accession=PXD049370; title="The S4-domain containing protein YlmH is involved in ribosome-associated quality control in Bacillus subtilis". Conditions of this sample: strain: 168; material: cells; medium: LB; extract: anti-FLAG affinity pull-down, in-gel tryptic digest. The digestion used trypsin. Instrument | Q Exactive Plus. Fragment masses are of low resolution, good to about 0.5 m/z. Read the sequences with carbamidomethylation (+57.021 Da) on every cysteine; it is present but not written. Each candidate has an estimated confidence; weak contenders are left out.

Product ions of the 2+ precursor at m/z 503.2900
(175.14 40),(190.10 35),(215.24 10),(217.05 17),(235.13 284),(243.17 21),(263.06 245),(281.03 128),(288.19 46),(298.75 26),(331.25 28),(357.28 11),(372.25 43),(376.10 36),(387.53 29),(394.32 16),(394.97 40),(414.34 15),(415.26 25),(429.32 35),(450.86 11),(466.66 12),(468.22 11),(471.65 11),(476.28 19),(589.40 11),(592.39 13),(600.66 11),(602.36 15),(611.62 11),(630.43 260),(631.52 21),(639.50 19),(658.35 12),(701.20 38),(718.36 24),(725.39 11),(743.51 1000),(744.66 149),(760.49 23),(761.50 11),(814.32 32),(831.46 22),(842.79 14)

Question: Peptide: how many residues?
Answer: 8 residues in total.

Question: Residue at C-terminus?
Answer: It is arginine (R).

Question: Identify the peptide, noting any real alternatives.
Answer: YVIENVLR [99%]

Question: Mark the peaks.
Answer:
y1 175.14
a2 235.13
b2 263.06
y2 288.19
y6 2+ 372.25
b3 376.10
y5 630.43
y5 M+1 631.52
b6-NH3 701.20
b6 718.36
y6 743.51
y6 M+1 744.66
b7-NH3 814.32
b7 831.46

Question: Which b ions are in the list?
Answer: b2, b3, b6 and b7.

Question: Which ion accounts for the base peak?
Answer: Peak m/z 743.51 -> y6: the last 6 residues (IENVLR), charge 1+.

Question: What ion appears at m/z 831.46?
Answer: m/z 831.46, ion b7, the first 7 residues (YVIENVL), charge 1+.

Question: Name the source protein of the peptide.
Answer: Transcriptional activator RocR (rocR, P38022), residues 421 to 428.